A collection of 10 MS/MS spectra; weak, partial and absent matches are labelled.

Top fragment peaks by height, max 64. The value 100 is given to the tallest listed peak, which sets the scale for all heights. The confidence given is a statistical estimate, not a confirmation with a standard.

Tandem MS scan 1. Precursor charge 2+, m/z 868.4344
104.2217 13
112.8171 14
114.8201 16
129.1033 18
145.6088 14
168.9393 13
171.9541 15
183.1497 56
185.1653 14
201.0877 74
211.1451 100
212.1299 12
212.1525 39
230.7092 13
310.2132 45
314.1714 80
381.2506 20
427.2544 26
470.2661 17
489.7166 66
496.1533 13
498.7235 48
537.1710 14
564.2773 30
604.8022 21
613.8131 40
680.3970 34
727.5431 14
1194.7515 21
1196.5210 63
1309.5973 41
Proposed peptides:
#1 EALLLSMLNYYYDK: 90%
Peak annotations: 1196.5210 -> y9, 1309.5973 -> y10, 201.0877 -> b2, 314.1714 -> b3, 427.2544 -> b4, 129.1033 -> y1-H2O

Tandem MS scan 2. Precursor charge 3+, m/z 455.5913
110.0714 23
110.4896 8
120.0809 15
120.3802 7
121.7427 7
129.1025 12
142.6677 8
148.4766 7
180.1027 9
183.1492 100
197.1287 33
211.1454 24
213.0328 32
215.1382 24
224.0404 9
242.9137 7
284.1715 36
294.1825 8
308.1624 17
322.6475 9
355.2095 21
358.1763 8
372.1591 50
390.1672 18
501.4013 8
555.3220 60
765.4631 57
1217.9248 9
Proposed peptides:
#1 ELM(ox)PLPISLAHK: 90%
Peak annotations: 284.1715 -> y2, 355.2095 -> y3, 555.3220 -> y5, 765.4631 -> y7, 390.1672 -> b3, 129.1025 -> y1-H2O, 372.1591 -> b3-H2O, 215.1382 -> a2, 183.1492 -> int PL-CO, 211.1454 -> int PL, 358.1763 -> int LM(ox)P, 110.0714 -> immonium H

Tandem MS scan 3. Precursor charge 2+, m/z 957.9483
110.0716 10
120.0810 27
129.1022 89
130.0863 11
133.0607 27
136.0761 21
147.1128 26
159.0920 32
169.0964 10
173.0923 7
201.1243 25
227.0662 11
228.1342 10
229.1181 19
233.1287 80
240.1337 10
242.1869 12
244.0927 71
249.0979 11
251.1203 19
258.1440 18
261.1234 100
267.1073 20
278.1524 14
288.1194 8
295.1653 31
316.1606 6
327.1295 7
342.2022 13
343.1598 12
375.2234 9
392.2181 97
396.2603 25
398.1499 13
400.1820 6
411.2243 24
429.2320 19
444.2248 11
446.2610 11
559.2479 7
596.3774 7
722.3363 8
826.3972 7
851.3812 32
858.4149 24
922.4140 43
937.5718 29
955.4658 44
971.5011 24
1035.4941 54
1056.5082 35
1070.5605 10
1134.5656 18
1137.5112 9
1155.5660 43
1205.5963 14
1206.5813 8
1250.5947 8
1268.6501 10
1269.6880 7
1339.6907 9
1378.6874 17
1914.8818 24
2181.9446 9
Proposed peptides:
#1 MFEEKLDEMEELLMK: 90%
Peak annotations: 147.1128 -> y1, 278.1524 -> y2, 1137.5112 -> y9, 1250.5947 -> y10, 1378.6874 -> y11, 129.1022 -> y1-H2O, 130.0863 -> y1-NH3, 261.1234 -> y2-NH3, 251.1203 -> a2, 1914.8818 -> p, 120.0810 -> immonium F

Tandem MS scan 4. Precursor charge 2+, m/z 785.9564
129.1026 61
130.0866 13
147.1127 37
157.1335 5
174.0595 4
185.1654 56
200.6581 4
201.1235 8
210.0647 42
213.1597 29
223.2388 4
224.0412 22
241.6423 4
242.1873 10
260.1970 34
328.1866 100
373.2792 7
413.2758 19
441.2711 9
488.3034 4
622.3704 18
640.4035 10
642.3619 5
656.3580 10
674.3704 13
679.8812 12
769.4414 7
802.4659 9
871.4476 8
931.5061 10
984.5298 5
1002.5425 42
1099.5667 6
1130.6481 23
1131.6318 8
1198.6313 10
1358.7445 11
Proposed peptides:
#1 IVDIKAEKGEDILK: 99%
Peak annotations: 147.1127 -> y1, 260.1970 -> y2, 373.2792 -> y3, 488.3034 -> y4, 674.3704 -> y6, 802.4659 -> y7, 931.5061 -> y8, 1002.5425 -> y9, 1130.6481 -> y10, 622.3704 -> y11²⁺, 1358.7445 -> y12, 679.8812 -> y12²⁺, 213.1597 -> b2, 328.1866 -> b3, 441.2711 -> b4, 640.4035 -> b6, 769.4414 -> b7, 1198.6313 -> b11, 656.3580 -> b12²⁺, 129.1026 -> y1-H2O, 130.0866 -> y1-NH3, 242.1873 -> y2-H2O, 984.5298 -> y9-H2O, 185.1654 -> a2, 413.2758 -> a4

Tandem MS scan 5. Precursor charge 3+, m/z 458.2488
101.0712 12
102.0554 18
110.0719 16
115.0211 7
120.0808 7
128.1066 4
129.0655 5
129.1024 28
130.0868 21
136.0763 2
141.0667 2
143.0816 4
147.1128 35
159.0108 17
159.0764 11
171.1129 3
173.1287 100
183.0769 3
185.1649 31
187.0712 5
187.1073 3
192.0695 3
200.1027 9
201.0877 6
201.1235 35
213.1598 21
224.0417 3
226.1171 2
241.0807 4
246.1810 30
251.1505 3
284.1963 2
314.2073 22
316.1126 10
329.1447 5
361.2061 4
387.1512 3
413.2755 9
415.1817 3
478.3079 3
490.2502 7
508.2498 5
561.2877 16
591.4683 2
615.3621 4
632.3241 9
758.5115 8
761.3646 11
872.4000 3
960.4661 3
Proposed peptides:
#1 SILVAQEAAEDVK: 99%
Peak annotations: 147.1128 -> y1, 246.1810 -> y2, 361.2061 -> y3, 490.2502 -> y4, 561.2877 -> y5, 632.3241 -> y6, 761.3646 -> y7, 960.4661 -> y9, 201.1235 -> b2, 314.2073 -> b3, 413.2755 -> b4, 129.1024 -> y1-H2O, 130.0868 -> y1-NH3, 872.4000 -> y8-NH3, 173.1287 -> a2, 143.0816 -> int AA, 171.1129 -> int VA, 183.0769 -> int EA-H2O, 185.1649 -> int LV-CO, 200.1027 -> int AQ, 201.0877 -> int EA, 213.1598 -> int LV, 284.1963 -> int LVA, 316.1126 -> int AED, 329.1447 -> int AQE, 387.1512 -> int AAED, 415.1817 -> int AEDV, 101.0712 -> immonium Q, 102.0554 -> immonium E

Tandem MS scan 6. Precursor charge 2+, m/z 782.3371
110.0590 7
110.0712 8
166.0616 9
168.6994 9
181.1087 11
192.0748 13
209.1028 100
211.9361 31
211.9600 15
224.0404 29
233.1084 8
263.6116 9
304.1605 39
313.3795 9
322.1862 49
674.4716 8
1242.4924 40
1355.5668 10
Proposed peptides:
#1 AHLYC[+71.0371]DFHSDER: 90%
Peak annotations: 304.1605 -> y2, 1242.4924 -> y9, 1355.5668 -> y10, 209.1028 -> b2, 322.1862 -> b3, 181.1087 -> a2, 110.0712 -> immonium H

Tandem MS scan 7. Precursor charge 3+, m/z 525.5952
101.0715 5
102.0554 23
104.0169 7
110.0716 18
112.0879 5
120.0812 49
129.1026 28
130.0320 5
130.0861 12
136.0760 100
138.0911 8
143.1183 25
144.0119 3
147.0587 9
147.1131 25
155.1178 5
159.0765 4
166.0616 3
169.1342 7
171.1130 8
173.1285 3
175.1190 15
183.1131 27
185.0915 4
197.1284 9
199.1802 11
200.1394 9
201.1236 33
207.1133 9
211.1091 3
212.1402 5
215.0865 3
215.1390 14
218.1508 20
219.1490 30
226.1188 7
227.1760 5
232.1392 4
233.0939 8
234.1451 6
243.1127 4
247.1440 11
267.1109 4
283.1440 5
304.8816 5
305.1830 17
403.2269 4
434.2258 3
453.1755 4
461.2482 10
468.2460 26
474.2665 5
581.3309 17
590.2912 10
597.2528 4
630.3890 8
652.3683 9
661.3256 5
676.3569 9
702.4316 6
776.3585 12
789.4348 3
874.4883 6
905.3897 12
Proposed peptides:
#1 ELVHEADEALYSAK: 90%
Peak annotations: 147.1131 -> y1, 218.1508 -> y2, 305.1830 -> y3, 468.2460 -> y4, 581.3309 -> y5, 652.3683 -> y6, 129.1026 -> y1-H2O, 130.0861 -> y1-NH3, 200.1394 -> y2-H2O, 201.1236 -> y2-NH3, 461.2482 -> b4-H2O, 590.2912 -> b5-H2O, 661.3256 -> b6-H2O, 776.3585 -> b7-H2O, 102.0554 -> a1, 215.1390 -> a2, 159.0765 -> int SA, 267.1109 -> int HE, 453.1755 -> int HEAD, 110.0716 -> immonium H, 136.0760 -> immonium Y

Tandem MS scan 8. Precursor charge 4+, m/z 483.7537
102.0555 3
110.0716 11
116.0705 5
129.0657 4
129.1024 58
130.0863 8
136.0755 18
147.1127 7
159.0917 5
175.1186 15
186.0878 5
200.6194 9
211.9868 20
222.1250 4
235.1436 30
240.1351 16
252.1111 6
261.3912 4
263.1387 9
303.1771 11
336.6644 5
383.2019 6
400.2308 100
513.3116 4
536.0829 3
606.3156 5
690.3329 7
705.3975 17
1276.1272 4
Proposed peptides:
#1 EKQQGHPDEKEILPGAR: 90%
Peak annotations: 175.1186 -> y1, 303.1771 -> y3, 400.2308 -> y4, 200.6194 -> y4²⁺, 513.3116 -> y5, 383.2019 -> y4-NH3, 240.1351 -> b2-H2O, 690.3329 -> b6-H2O, 102.0555 -> a1, 129.0657 -> int GA, 186.0878 -> int QG, 110.0716 -> immonium H

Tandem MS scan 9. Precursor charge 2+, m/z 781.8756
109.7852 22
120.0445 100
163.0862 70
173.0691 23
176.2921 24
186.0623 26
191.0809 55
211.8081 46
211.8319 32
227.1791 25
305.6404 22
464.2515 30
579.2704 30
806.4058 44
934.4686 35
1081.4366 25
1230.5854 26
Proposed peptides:
#1 QKDEQFVWHAM(ox)K: 60%
Peak annotations: 934.4686 -> y7

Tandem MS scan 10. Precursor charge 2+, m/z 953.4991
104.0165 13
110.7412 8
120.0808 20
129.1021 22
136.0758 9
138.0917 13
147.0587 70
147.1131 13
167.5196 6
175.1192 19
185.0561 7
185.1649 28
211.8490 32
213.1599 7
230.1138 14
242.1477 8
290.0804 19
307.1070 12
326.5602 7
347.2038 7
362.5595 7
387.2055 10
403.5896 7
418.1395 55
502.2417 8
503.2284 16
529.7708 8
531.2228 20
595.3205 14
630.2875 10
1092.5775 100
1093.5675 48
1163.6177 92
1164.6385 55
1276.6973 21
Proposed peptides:
#1 VIC[+71.0371]DQIAPTWIFTTAR: 90%
Peak annotations: 175.1192 -> y1, 347.2038 -> y3, 595.3205 -> y5, 1092.5775 -> y9, 1163.6177 -> y10, 1276.6973 -> y11, 213.1599 -> b2, 387.2055 -> b3, 630.2875 -> b5, 185.1649 -> a2, 242.1477 -> int QI, 290.0804 -> int C[+71.0371]D, 418.1395 -> int C[+71.0371]DQ, 531.2228 -> int IC[+71.0371]DQ, 120.0808 -> immonium F

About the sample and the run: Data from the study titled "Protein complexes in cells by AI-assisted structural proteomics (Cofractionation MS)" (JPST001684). The sample is from Bacillus subtilis subsp. subtilis str. 168. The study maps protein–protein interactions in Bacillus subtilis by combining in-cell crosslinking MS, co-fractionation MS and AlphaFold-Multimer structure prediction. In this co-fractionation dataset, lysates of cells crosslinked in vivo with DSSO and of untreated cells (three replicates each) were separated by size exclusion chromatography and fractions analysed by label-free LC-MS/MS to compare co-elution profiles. B. subtilis 168 cells crosslinked in cell with DSSO or untreated, lysed, native size-exclusion co-fractionation, trypsin digestion, C18 cleanup; label-free LC-MS/MS on Q Exactive HF with Ultimate 3000, 90 min gradient; MaxQuant peak lists. The digesting enzyme was trypsin.